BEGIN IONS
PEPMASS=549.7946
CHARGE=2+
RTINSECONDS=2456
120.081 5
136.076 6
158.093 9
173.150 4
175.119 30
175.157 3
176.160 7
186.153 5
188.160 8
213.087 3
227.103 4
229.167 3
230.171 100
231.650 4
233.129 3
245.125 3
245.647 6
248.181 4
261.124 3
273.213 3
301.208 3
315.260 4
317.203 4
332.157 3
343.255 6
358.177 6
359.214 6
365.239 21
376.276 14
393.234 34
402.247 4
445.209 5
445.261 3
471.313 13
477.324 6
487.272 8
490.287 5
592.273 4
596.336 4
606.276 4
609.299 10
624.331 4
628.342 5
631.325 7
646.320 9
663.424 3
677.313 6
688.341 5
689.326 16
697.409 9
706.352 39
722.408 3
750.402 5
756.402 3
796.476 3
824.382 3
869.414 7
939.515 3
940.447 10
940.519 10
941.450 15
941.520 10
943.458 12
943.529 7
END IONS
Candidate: [TMT6plex]-YPPYSSR (firm)
PTMs: a TMT 6/10/11-plex tag on the N-terminus; Precursor mass error: +3.5 ppm; Bonds covered: 4 of 6; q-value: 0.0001; Species: Mus musculus; Order taken from the database: P3-Y4
Peak labels:
175.119: y(1)
609.299: y(5)
706.352: y(6)
393.234: b(1)
490.287: b(2)
750.402: b(4)
158.093: y(1)-NH3
245.125: y(2)-NH3
332.157: y(3)-NH3
592.273: y(5)-NH3
688.341: y(6)-H2O
689.326: y(6)-NH3
365.239: a(1)
722.408: a(4)
358.177: int. PPY
445.209: int. PPYS
136.076: imm. Y
230.171: cleaved tag
Probable co-eluting peptide: [TMT6plex]-LQPEVQR/2 at m/z 549.83, with y(3) 402.247, b(2) 471.313, y(5) 628.342, b(4) 697.409, y(6) 756.402, b(5) 796.476

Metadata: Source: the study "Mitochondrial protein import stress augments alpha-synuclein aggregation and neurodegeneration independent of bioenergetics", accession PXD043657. Species: Mus musculus. Conditions of this sample: material: spinal cord, Triton X-100 insoluble fraction; extract: 0.5% Triton X-100 insoluble fraction. Enzyme: trypsin. Source instrument: Orbitrap Fusion Lumos.